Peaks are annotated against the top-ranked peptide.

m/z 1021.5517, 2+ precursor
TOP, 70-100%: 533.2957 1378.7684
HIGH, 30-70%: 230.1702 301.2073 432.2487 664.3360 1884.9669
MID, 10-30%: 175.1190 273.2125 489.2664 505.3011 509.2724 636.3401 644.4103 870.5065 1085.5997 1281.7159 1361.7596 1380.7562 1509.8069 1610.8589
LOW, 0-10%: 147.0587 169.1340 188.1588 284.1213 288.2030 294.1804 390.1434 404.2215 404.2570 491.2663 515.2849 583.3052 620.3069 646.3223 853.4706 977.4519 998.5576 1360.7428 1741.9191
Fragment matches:
y1 +R	175.1190
y2 +L	288.2030
y6	644.4103
y8 +PE	870.5065
y9 +Q	998.5576
y10 +S	1085.5997
y12 +PV	1281.7159
y13 +P	1378.7684
y14 +M	1509.8069
y15 +T	1610.8589
b1 +[+229.1629]-A	301.2073
b2 +M	432.2487
b3 +T	533.2957
b4 +M	664.3360
y8-NH3	853.4706
b3-H2O	515.2849
b4-H2O	646.3223
a1	273.2125
a2	404.2570
a3	505.3011
a4	636.3401
internal PPV	294.1804
internal PPVSQ	509.2724
internal PEGSIV	583.3052
intact tag	230.1702
Possible identities:
1. [+229.1629]-AMTMPPVSQPEGSIVLR - almost certain
Theoretical neutral mass: 2041.0903 Da
Intensity explained: 82%
Observed mass: 2041.089 Da

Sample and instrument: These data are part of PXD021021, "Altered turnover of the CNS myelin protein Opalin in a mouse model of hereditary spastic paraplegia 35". Sample organism: Mus musculus. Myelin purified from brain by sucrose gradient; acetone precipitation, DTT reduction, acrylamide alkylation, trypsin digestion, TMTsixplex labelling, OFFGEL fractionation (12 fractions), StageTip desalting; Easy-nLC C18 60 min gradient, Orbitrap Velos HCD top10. Recorded for this sample: material: brain myelin; mixed conditions: wild type and FA2H knockout at 6, 13 and 17 months. The peptides result from digestion with trypsin. Data were collected on LTQ Orbitrap Velos. Multiply charged fragments may be listed at their singly charged m/z, since the data were charge-deconvoluted.